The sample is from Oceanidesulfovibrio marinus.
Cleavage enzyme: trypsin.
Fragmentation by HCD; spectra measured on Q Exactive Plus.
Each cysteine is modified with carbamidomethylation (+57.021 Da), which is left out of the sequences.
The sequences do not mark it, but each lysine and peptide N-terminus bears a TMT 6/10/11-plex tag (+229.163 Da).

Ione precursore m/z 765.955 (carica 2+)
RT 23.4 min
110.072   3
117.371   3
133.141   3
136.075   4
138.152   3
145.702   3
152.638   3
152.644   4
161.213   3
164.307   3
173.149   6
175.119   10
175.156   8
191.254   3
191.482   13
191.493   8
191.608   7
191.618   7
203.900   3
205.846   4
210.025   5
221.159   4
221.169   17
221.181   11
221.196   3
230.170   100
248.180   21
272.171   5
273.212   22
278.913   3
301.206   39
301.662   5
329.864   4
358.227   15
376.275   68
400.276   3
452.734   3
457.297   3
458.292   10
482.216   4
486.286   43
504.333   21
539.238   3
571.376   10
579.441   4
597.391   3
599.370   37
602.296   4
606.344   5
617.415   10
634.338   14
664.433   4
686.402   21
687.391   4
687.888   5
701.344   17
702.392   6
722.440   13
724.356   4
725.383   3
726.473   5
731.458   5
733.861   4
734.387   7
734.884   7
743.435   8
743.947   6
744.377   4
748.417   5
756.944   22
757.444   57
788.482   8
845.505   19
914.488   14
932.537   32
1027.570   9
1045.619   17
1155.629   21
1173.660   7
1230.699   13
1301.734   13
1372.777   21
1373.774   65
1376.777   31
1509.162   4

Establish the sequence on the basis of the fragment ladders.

Charge 2+ and m/z 765.955 put the neutral mass of the precursor at 1529.895 Da.

y series, C-terminal end first, starting from the mass of water plus a proton (19.018):
y1 376.275: +357.257 = K(+229.16)
y2 504.333: +128.058 = Q
y3 617.415: +113.082 = L/I
y4 731.458: +114.043 = N
y5 788.482: +57.024 = G
y6 845.505: +57.023 = G
y7 932.537: +87.032 = S
y8 1045.619: +113.082 = L/I
y10 1230.699: +185.080 = a gap that fits A + N, or G + Q (order open)
Interval from the last y ion to the full peptide (MH+): 300.20 = A with the terminal +229.16

b ladder, read from the N-terminal end, beginning with a proton (1.007):
b1 301.206: +300.199 = A with the terminal +229.16
b2 358.227: +57.021 = G
b3 486.286: +128.059 = Q
b4 599.370: +113.084 = L/I
b5 686.402: +87.032 = S
b? 914.488: +228.086 = a gap that fits M + P, or N + N (order open)
b? 1027.570: +113.082 = L/I
b? 1155.629: +128.059 = Q
Delta mass, final b ion to full peptide (MH+ minus water): 357.26 = K(+229.16)

AGQLSGGNLQK matches; calculated mass 1529.893 Da. Telling L from I takes more than these masses.

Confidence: 99%
Labelled peaks: {"cleaved tag": 230.170, "a1": 273.212, "b1": 301.206, "b2": 358.227, "y1": 376.275, "a3": 458.292, "b3": 486.286, "y2": 504.333, "a4": 571.376, "b4": 599.370, "y3": 617.415, "b5": 686.402, "y4": 731.458, "parent-H2O^2": 756.944, "parent-NH3^2": 757.444, "y5": 788.482, "y6": 845.505, "b8": 914.488, "y7": 932.537, "b9": 1027.570, "y8": 1045.619, "b10": 1155.629, "y10": 1230.699}